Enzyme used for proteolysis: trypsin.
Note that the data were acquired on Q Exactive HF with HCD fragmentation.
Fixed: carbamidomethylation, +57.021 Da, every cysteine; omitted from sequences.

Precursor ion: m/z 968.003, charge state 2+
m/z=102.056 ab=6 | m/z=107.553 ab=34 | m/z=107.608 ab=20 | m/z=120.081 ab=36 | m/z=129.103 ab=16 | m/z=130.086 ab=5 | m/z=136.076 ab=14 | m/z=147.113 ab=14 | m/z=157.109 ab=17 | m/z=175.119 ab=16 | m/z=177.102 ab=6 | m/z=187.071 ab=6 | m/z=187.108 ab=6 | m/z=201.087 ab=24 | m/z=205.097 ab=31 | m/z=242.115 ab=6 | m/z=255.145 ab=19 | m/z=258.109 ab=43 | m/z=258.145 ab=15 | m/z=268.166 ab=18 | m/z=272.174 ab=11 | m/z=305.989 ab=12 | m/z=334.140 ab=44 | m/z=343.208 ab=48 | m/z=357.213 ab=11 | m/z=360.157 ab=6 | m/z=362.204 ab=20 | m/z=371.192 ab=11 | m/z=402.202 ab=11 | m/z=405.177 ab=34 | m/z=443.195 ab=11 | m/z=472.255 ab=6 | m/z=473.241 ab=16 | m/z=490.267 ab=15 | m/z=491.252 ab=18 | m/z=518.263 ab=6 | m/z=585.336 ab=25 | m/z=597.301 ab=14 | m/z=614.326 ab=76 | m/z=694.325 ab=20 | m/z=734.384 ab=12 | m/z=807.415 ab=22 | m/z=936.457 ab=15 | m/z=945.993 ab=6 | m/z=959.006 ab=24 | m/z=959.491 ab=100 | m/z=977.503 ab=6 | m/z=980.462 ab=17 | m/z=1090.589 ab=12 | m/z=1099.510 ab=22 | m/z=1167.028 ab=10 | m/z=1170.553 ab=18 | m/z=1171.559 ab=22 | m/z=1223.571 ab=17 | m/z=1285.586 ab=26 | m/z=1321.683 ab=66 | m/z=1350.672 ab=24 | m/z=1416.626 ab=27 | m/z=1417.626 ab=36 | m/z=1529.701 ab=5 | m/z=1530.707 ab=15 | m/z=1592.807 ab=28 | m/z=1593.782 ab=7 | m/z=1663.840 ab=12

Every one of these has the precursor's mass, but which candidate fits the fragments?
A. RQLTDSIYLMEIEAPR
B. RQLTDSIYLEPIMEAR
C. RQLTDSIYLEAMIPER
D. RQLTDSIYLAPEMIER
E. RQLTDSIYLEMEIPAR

Option A.

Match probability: 0.99
Fragment annotation:
102.06  immonium E
136.08  immonium Y
157.11  y1-H2O
175.12  y1
255.15  y2-NH3
272.17  y2
343.21  y3
472.26  y4
585.34  y5
597.30  b5-NH3
614.33  b5
959.01  precursor-H2O²⁺
959.49  precursor-NH3²⁺
977.50  b8
1090.59  b9
1321.68  y11
1350.67  b11
1592.81  b13
1663.84  b14